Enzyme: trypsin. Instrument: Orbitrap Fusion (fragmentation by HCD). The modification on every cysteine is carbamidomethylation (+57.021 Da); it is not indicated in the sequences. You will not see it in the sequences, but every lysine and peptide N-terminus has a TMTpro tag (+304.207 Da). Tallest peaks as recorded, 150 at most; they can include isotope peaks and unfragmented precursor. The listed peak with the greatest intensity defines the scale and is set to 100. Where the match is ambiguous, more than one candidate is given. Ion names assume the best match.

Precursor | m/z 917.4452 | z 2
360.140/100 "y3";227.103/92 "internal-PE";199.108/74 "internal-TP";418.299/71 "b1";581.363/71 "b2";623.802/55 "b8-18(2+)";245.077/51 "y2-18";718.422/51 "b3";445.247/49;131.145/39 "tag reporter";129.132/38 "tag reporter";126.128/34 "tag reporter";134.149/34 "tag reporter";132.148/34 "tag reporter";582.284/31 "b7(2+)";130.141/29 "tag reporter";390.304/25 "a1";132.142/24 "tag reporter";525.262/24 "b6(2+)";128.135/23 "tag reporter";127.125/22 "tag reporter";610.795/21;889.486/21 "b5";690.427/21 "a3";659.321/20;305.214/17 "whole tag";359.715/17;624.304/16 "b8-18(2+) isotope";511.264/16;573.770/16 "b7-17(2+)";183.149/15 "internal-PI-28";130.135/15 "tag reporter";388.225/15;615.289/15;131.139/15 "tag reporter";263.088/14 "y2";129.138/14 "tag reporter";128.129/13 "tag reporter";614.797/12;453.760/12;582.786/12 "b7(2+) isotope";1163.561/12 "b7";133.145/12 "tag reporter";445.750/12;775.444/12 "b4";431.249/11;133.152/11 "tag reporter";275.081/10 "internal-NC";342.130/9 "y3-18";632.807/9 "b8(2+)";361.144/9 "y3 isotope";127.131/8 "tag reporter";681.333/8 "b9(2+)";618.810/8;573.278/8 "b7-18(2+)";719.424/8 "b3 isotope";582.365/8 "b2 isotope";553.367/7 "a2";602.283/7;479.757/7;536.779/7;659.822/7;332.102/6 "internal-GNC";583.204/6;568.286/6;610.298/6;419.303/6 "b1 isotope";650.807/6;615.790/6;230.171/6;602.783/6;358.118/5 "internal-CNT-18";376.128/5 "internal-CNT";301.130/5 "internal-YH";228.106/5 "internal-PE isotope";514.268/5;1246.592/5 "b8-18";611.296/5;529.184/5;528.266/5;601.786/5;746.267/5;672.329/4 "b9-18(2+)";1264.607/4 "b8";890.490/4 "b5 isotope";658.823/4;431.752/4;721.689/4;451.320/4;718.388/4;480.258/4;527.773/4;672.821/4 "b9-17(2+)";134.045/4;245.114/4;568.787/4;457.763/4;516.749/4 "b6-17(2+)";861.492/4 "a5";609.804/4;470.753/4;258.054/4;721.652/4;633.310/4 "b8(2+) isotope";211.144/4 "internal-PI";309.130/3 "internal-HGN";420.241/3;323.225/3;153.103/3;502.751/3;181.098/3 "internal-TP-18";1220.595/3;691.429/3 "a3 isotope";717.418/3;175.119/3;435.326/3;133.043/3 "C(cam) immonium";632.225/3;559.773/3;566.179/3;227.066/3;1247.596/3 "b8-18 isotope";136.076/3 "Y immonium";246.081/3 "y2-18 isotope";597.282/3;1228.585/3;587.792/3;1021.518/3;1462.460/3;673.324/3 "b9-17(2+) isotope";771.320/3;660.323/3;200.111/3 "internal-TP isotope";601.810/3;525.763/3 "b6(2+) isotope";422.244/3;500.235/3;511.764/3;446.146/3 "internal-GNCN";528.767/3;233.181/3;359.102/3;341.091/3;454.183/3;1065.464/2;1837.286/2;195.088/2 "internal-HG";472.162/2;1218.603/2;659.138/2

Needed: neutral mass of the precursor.
The calculation (m/z − 1.00728) × 2 returns 1832.876 Da.

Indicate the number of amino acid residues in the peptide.
Number of residues: 13.

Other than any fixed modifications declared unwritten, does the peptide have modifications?
Modifications to report: none.

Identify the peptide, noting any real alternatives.
1. IYHGNCNTPIPED 0.99

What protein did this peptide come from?
Xyloside xylosyltransferase 1 (Xxylt1, D4ADL7), residues 429 to 441.

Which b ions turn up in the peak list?
b1, b2, b3, b4, b5, b6, b7, b8 and b9.

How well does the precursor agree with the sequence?
m/z calculated: 917.4417. Resulting error: +3.8 ppm.